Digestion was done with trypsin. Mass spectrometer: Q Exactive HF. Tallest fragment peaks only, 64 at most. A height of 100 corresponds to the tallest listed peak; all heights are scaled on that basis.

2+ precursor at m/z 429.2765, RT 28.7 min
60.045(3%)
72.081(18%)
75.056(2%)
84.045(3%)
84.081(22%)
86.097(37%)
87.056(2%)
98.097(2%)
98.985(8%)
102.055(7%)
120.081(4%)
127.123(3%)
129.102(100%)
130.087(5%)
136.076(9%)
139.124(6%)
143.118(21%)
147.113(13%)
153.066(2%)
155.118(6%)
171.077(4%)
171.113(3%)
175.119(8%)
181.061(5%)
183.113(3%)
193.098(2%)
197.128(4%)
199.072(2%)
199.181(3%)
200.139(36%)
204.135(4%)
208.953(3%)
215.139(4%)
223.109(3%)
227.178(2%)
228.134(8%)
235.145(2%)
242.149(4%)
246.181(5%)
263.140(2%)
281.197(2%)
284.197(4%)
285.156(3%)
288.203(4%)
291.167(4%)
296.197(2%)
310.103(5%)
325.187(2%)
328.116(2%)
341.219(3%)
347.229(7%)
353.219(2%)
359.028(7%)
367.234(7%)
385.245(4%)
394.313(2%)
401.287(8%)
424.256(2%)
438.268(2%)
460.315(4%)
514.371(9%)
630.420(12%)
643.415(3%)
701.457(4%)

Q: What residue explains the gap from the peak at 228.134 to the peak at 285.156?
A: The difference is 57.022, which corresponds to glycine (G), residue mass 57.021.

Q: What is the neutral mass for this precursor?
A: 856.538 Da, which is the difference m/z − 1.00728 multiplied by 2.

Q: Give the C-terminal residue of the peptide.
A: Lysine, written K.

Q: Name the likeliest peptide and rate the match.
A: (cam)-VAGILTVK
Certainty: strong, 90%

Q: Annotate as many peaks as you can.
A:
147.11  y1
246.18  y2
347.23  y3
460.32  y4
630.42  y6
701.46  y7
228.13  b2
285.16  b3
130.09  y1-17
129.10  a1
200.14  a2
143.12  internal GI-28
171.11  internal GI
197.13  internal LT-18
199.18  internal IL-28
215.14  internal LT
227.18  internal IL
242.15  internal AGI
284.20  internal GIL
385.25  internal GILT
72.08  imm. V
84.08  imm. K-17
86.10  imm. L/I

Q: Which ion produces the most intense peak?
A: m/z 129.102 is labelled a1, which refers to the first residue (V), charge 1+, minus CO.

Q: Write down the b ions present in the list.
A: b2 and b3.

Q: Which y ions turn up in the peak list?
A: y1, y2, y3, y4, y6 and y7.